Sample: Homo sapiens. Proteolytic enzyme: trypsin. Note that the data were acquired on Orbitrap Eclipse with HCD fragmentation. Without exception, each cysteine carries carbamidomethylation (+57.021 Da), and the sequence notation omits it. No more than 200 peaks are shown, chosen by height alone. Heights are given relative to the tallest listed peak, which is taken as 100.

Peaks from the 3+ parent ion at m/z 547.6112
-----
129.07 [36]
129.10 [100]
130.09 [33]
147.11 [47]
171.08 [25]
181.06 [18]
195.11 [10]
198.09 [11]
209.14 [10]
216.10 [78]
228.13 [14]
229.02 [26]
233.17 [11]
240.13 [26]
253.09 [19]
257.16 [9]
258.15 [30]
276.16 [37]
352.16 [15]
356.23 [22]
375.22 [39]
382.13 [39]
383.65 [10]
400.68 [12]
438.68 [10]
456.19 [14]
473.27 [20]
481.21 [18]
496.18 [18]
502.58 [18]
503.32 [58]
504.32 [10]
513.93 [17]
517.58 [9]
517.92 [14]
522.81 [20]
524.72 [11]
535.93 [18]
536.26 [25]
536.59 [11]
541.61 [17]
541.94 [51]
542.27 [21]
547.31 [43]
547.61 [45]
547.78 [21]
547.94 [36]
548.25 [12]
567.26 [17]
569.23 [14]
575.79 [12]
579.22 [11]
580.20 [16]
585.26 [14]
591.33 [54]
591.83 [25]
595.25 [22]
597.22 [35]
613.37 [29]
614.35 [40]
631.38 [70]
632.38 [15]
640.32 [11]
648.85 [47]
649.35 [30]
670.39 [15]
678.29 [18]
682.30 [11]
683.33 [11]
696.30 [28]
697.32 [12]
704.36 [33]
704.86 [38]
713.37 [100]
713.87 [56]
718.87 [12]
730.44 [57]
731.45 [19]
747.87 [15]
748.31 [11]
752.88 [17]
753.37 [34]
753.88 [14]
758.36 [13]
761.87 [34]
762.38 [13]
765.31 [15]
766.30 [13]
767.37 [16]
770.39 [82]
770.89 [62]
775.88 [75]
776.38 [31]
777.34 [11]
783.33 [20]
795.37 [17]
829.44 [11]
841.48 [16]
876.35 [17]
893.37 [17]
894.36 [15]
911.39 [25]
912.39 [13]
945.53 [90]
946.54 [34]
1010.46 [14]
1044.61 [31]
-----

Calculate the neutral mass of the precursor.
M = (m/z − 1.00728) × 3 = 1639.812 Da.

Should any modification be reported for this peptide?
No.

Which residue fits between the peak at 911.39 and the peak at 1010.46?
Gap: 99.07 | Match: valine (V) | Residue mass: 99.07

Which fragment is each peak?
y1 +K (147.11); y2 +E (276.16); y3 +V (375.22); y4 +K (503.32); y5 +Q (631.38); y6 +V (730.44); y8 +SQ (945.53); y8 2+ (473.27); y9 +V (1044.61); y9 2+ (522.81); y10 2+ +H (591.33); y11 2+ +D (648.85); y12 2+ +E (713.37); y13 2+ +N (770.39); y13 3+ (513.93); b2 +TN (216.10); b5 +EDH (597.22); b6 +V (696.30); b7 +S (783.33); b8 +Q (911.39); b8 2+ (456.19); b9 +V (1010.46); b13 2+ (747.87); y1-H2O (129.10); y1-NH3 (130.09); y2-H2O (258.15); y5-H2O (613.37); y5-NH3 (614.35); y7-NH3 (841.48); y12-H2O 2+ (704.36); y12-NH3 2+ (704.86); y13-NH3 2+ (761.87); b2-H2O (198.09); b5-H2O (579.22); b5-NH3 (580.20); b6-H2O (678.29); b7-H2O (765.31); b7-NH3 (766.30); b7-NH3 2+ (383.65); b8-H2O (893.37); a5 (569.23); p-H2O 3+ (541.61); p-NH3 3+ (541.94); int QV (228.13); int DH (253.09); int QK (257.16); int DHV (352.16); int VQK (356.23); int EDH (382.13); int NEDH (496.18); p-NH3 3+ isotope (542.27); y10 2+ isotope (591.83); y5 isotope (632.38); y11 2+ isotope (649.35); y12 2+ isotope (713.87); y6 isotope (731.45); y13 2+ isotope (770.89); b8-H2O isotope (894.36); b8 isotope (912.39); y8 isotope (946.54)

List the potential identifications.
TNEDHVSQVQKVEK
Probability correct: 99%